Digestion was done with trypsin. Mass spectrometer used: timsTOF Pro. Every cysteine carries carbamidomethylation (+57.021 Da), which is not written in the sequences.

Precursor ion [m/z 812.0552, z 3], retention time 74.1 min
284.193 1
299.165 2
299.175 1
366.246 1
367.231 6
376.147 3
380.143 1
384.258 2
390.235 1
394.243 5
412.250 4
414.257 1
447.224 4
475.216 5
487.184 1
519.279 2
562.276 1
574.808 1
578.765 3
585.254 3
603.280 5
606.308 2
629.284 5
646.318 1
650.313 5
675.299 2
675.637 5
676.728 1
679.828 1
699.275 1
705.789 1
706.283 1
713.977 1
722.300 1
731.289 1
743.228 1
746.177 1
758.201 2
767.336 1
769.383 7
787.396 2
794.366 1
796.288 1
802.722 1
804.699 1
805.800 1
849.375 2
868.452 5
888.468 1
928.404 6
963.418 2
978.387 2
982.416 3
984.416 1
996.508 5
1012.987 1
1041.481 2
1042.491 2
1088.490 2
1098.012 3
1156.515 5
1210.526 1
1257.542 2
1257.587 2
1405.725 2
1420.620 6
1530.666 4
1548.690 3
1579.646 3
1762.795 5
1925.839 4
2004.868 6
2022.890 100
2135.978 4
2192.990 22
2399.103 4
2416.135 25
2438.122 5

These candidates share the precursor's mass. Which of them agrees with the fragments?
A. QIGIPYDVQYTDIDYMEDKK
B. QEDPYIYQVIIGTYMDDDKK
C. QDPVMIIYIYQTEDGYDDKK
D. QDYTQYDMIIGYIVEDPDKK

A, sequence QIGIPYDVQYTDIDYMEDKK.

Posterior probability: 0.99
Peaks accounted for: y16 (2022.890) | y18 (2192.990) | b7-H2O (769.383) | y7 (928.404) | y16-H2O (2004.868) | y11 (1420.620) | b4-H2O (394.243) | y5 (650.313) | b8-H2O (868.452) | int(PYDV) (475.216) | b9-H2O (996.508) | y14 (1762.795) | y10++ (629.284) | y9 (1156.515) | y17 (2135.978) | y15 (1925.839) | b4 (412.250) | y12-H2O (1530.666) | y12 (1548.690) | y9++ (578.765) | int(PYD) (376.147) | y10 (1257.587) | y15++ (963.418) | y4 (519.279) | b7 (787.396) | a4 (384.258) | y8 isotope (1042.491) | y8 (1041.481) | y18-NH3++ (1088.490) | y3 (390.235) | b3 (299.175) | int(IGI) (284.193) | int(YTD) (380.143)